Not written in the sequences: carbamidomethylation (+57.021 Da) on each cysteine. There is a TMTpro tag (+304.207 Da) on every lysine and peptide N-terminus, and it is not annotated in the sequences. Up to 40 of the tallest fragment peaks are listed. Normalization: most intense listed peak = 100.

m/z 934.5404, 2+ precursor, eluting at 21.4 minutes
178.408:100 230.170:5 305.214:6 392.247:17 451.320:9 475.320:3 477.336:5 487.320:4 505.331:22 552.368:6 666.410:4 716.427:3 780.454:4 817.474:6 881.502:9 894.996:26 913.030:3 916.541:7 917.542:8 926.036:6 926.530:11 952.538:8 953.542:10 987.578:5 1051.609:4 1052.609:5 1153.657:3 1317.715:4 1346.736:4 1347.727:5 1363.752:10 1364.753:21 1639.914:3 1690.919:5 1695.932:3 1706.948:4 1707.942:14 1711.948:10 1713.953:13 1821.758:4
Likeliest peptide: SLPNTVATNNTK
Estimated confidence: confident
Molecular formula: C68[13C]14H140N18[15N]4O26 | Monoisotopic mass: 1867.0660 Da | Mass error: +0.1 ppm | Bonds covered: 10 of 11 | Protein match: Protein PRRC2C (PRRC2C, Q9Y520) | Position in protein: 2196-2207 | Species: Homo sapiens | Order taken from the database: P3-N4
Peak identities: 305.214 (whole tag) | 392.247 (b1+) | 451.320 (y1+) | 477.336 (a2+) | 487.320 (b2-H2O+) | 505.331 (b2+) | 552.368 (y2+) | 666.410 (y3+) | 716.427 (b4+) | 780.454 (y4+) | 817.474 (b5+) | 881.502 (y5+) | 916.541 (b6+) | 917.542 (b6+ M+1) | 952.538 (y6+) | 987.578 (b7+) | 1051.609 (y7+) | 1052.609 (y7+ M+1) | 1346.736 (y10-NH3+) | 1363.752 (y10+)

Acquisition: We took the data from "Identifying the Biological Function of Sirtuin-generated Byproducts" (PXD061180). The origin of the sample is Homo sapiens. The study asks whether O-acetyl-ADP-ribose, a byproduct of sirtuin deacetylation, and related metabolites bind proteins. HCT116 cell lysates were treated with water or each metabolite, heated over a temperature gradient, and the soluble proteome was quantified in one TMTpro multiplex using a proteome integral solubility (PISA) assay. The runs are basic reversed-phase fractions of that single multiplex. Conditions of this sample: strain: HCT116; material: cell lysate; extract: soluble fraction after 48-58 °C heat gradient; multiplexed treatments: water control, O-acetyl-ADP-ribose, ADP-ribose, nicotinamide, NAD, AMP (1 mM each). The sample was digested using trypsin. Instrument: Orbitrap Fusion Lumos, HCD.